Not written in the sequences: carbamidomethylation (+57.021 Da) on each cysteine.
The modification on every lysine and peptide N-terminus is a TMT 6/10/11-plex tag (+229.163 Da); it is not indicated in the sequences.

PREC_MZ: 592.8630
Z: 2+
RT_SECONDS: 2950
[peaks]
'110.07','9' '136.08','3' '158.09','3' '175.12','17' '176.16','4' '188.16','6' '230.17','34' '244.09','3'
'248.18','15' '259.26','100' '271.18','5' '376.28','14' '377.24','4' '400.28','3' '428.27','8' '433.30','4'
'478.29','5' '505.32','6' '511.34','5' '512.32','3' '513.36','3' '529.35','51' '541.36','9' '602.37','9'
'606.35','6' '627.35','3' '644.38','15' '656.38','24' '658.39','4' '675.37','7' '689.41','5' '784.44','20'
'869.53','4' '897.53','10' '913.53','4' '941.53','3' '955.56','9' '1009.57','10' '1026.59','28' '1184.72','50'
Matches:
1) PTIN[Deamidated]QLIR 0.99
Modified residues: deamidation on N4
Theoretical neutral mass: 1183.7128 Da
Cleavages seen: 6 of 7
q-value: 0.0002
From protein: Small ribosomal subunit protein uS12 (rpsL, P21472)
Protein positions: 2-9
Peak annotations: y1-NH3 = 158.09; y1 = 175.12; whole tag = 230.17; y2-NH3 = 271.18; a2 = 400.28; b2 = 428.27; y4-H2O = 511.34; y4-NH3 = 512.32; a3 = 513.36; y4 = 529.35; b3 = 541.36; y5-NH3 = 627.35; y5 = 644.38; b4 = 656.38; b5 = 784.44; a6 = 869.53; b6 = 897.53; prec = 1184.72

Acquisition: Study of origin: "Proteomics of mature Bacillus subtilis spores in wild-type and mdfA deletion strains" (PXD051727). Source species: Bacillus subtilis PY79. Experimental condition: strain: PY79; material: mature spores; extract: high pH reversed-phase peptide fraction; fraction: 4. Protease used: trypsin. Recorded on Orbitrap Fusion.